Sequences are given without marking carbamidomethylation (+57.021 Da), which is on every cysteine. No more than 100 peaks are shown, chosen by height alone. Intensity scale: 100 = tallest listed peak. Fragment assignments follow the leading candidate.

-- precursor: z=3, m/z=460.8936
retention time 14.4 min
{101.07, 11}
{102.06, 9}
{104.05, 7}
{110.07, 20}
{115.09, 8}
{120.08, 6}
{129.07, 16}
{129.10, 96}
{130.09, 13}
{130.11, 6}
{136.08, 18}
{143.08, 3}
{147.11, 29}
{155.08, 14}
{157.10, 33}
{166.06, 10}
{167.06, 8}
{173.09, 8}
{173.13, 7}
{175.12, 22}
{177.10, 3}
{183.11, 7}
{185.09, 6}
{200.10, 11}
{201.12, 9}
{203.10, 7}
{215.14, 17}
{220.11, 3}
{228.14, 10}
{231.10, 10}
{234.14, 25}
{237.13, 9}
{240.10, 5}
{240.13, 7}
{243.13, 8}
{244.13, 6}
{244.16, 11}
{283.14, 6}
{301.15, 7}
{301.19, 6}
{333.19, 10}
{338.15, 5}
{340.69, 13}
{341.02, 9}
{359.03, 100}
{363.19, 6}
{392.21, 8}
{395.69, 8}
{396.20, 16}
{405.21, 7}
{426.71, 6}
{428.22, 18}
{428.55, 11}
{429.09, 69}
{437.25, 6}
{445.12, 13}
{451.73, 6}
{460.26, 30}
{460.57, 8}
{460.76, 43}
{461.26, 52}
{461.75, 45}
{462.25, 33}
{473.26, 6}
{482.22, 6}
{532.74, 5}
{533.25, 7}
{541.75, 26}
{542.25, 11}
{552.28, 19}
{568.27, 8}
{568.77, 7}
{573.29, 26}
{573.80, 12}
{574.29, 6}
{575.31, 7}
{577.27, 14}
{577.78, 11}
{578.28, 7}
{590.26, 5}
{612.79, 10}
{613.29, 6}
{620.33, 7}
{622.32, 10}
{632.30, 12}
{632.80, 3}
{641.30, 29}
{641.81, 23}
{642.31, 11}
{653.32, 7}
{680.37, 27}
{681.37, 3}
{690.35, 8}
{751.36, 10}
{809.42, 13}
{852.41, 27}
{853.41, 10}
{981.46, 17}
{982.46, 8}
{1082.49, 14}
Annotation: 147.11: y1 +K, 622.32: y5, 751.36: y6 +E, 852.41: y7 +T, 426.71: y7++, 981.46: y8 +E, 1082.49: y9 +T, 541.75: y9++, 577.27: y10++ +A, 612.79: y11++ +A, 641.30: y12++ +G, 157.10: b2 +VG, 228.14: b3 +A, 130.09: y1-NH3, 201.12: y2-NH3, 482.22: y8-H2O++, 532.74: y9-H2O++, 568.27: y10-H2O++, 632.30: y12-H2O++, 129.10: a2, 200.10: int GAA, 244.13: int AAT, 301.15: int GAAT, 102.06: Imm-E, 104.05: Imm-M, 130.11: a2 M+1, 542.25: y9++ M+1, 568.77: y10-H2O++ M+1, 632.80: y12-H2O++ M+1, 641.81: y12++ M+1, 642.31: y12++ M+2, 982.46: y8 M+1
Top candidate: VGAATETEM[+15.9949]KEAK
Probability: 0.99
PTMs: oxidation on M9
Precursor mass error: -0.9 ppm
Intensity explained: 33%
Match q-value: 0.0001
Residues whose order the peaks leave open: M9-A12

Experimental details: Digestion was done with trypsin.